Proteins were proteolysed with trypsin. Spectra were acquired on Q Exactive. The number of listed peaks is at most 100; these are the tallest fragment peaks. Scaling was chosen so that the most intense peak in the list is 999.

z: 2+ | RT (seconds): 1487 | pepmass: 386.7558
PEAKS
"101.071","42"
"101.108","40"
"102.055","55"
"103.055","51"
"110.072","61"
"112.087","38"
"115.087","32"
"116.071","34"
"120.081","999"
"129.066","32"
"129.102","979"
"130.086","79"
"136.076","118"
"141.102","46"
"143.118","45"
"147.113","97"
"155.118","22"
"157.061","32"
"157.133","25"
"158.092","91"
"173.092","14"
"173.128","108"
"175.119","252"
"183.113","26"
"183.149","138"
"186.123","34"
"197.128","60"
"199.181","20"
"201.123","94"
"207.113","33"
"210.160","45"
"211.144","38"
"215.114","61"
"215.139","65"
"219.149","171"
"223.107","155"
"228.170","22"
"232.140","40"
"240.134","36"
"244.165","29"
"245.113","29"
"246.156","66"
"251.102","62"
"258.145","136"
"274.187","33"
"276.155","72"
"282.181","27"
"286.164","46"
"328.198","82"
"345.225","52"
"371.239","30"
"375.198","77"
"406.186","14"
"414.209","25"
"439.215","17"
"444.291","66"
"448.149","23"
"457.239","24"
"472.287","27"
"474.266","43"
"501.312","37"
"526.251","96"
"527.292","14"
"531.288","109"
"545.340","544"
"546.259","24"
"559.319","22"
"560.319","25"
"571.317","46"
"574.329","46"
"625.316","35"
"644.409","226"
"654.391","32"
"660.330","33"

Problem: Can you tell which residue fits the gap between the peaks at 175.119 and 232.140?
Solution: The distance between the peaks is 57.021, which fits the residue mass of glycine (G), 57.021.

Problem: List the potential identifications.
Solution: KVTVLGR, confident

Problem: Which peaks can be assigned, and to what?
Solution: 101.108 [a1] | 112.087 [imm. R-NH3] | 158.092 [y1-NH3] | 175.119 [y1] | 210.160 [b2-H2O] | 211.144 [b2-NH3] | 215.114 [y2-NH3] | 228.170 [b2] | 232.140 [y2] | 328.198 [y3-NH3] | 345.225 [y3] | 444.291 [y4] | 545.340 [y5] | 644.409 [y6]

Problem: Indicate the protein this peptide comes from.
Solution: Ribonuclease J (rnj, Q31M43), residues 268 to 274 (other genes whose proteins hold it: 1).

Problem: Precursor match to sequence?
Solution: Error in ppm: +0.5 (calculated m/z 386.7556).

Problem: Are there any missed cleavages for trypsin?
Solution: 1, located after K1.

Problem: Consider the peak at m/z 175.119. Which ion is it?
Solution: m/z 175.119 = y1; the last residue (R), charge 1+.